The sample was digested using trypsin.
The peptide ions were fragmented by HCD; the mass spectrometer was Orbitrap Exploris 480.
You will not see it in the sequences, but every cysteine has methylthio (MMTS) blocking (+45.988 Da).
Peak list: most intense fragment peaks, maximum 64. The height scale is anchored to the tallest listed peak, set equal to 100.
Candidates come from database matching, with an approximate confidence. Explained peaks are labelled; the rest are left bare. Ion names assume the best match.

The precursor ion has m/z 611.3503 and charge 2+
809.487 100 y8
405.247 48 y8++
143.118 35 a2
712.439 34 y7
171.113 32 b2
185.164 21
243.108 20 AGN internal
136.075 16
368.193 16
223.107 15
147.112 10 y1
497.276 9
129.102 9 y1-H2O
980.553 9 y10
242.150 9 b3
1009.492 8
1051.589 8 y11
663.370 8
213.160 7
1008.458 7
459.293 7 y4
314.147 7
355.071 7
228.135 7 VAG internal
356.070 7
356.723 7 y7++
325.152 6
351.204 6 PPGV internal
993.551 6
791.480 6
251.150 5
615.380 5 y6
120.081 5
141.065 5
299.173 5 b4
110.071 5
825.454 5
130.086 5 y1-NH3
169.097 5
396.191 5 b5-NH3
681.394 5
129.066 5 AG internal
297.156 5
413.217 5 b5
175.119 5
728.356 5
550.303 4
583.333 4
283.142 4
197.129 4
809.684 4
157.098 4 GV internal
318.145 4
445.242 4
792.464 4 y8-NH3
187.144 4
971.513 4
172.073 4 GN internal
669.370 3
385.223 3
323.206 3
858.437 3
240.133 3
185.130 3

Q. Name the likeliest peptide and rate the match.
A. AVAGNPPGVAQIK, probability 0.99

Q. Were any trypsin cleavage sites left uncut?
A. The peptide contains none.

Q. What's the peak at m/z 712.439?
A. What appears at m/z 712.439 is y7, namely the last 7 residues (PGVAQIK), charge 1+.

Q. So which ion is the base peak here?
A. The annotation at m/z 809.487 is y8, which stands for the last 8 residues (PPGVAQIK), charge 1+.